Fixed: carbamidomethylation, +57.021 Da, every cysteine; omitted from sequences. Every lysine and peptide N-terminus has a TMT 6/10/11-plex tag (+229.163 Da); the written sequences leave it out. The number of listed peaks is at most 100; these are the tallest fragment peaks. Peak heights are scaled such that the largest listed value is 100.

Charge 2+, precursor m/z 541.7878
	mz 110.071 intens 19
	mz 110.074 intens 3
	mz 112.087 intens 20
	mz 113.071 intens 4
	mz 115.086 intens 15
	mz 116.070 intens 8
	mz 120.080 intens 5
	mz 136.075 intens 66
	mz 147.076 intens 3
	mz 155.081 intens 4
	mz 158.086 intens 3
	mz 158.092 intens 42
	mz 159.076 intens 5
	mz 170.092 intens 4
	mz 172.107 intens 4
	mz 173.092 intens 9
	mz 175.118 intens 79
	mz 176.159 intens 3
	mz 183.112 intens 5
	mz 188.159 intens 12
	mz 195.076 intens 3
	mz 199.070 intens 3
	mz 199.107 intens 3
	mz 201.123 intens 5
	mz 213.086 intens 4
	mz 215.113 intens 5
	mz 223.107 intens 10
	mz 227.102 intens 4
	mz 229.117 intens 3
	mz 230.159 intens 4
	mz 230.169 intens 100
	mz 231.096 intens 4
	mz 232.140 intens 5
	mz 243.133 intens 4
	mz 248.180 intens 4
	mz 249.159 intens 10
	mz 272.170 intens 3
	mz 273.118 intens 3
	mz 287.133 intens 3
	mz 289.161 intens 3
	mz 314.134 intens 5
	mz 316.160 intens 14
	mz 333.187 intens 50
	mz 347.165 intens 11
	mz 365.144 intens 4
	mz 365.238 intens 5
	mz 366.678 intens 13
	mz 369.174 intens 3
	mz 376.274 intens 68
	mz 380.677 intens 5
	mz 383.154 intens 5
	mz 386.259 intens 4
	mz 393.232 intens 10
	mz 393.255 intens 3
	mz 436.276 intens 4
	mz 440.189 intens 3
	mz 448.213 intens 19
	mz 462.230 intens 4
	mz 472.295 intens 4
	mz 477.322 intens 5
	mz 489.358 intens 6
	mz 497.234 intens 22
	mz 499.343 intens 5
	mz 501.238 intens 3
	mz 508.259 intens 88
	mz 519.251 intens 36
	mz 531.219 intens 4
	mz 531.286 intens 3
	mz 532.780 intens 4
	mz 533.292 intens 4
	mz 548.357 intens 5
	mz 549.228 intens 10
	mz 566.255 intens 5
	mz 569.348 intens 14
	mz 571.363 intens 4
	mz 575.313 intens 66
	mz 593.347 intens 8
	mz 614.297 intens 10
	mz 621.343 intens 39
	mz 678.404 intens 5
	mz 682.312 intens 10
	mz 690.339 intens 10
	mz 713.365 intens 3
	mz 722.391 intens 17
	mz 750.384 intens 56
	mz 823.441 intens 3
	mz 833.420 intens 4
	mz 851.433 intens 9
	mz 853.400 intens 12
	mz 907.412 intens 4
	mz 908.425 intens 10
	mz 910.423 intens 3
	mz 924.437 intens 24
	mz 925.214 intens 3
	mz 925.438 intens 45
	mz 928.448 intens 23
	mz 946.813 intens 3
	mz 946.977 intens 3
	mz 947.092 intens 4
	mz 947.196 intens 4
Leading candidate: YDLETGR (0.99)
Calculated mass: 1081.5607 Da
Backbone bonds with an ion: 6 of 6
From protein: C-type lectin domain-containing protein (CHLRE_06g309951v5, A0A2K3DRP3)
Position in protein: 5596-5602
Protein's organism: Chlamydomonas reinhardtii
Peak annotations:
175.118: y1
232.140: y2
333.187: y3
462.230: y4
575.313: y5
690.339: y6
393.232: b1
508.259: b2
621.343: b3
750.384: b4
851.433: b5
158.092: y1-NH3
215.113: y2-NH3
316.160: y3-NH3
223.107: y4-NH3++
833.420: b5-H2O
365.238: a1
593.347: a3
722.391: a4
823.441: a5
532.780: parent-H2O++
159.076: int TG
201.123: int DL-CO
213.086: int ET-H2O
229.117: int DL
231.096: int ET
243.133: int LE
112.087: R-NH3 immonium
136.075: Y immonium
230.169: cleaved tag

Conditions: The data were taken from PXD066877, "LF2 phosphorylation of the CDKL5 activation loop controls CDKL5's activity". The sample comes from Chlamydomonas reinhardtii. Conditions of this sample: method: TMT 6-plex, Q Exactive Plus. enzyme=trypsin. Precursor fragmentation: HCD.